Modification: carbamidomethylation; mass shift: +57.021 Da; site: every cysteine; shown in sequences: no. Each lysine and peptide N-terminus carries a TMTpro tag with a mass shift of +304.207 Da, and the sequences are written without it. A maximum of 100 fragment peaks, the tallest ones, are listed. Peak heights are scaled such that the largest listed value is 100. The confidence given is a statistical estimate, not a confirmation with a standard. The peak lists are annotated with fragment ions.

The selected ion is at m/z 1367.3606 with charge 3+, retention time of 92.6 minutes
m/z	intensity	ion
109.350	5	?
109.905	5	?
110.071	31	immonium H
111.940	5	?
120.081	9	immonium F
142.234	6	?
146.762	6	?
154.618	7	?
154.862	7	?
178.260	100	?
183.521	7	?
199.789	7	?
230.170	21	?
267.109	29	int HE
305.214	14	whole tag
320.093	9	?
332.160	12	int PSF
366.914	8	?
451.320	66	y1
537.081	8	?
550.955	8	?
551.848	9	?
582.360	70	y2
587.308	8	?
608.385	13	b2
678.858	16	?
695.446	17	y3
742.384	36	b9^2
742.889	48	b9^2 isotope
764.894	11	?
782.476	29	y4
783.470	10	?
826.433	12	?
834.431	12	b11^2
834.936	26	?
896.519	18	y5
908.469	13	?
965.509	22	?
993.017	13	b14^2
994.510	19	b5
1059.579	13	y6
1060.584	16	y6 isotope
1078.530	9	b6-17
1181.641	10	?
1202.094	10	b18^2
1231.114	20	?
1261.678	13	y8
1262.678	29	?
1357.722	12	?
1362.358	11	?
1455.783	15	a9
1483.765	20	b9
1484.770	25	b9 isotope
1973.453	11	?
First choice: FRCPETLFQPSFIGMESAGIHETTYNSIMK
Reliability: fairly high, 90%
Calculated mass: 4099.0503 Da; Bond coverage: 13 of 29; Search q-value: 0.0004; Residues the ladder does not order: F1-R2, C3-E5, T6-Q9, P10-S11, F12-G14, M15-A18, G19-E22

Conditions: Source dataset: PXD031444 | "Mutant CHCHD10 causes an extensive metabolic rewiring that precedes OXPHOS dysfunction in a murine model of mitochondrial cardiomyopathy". Taxonomy: Mus musculus. The sample: material: heart. Proteins were digested with trypsin. Instrument: Orbitrap Fusion Lumos, HCD.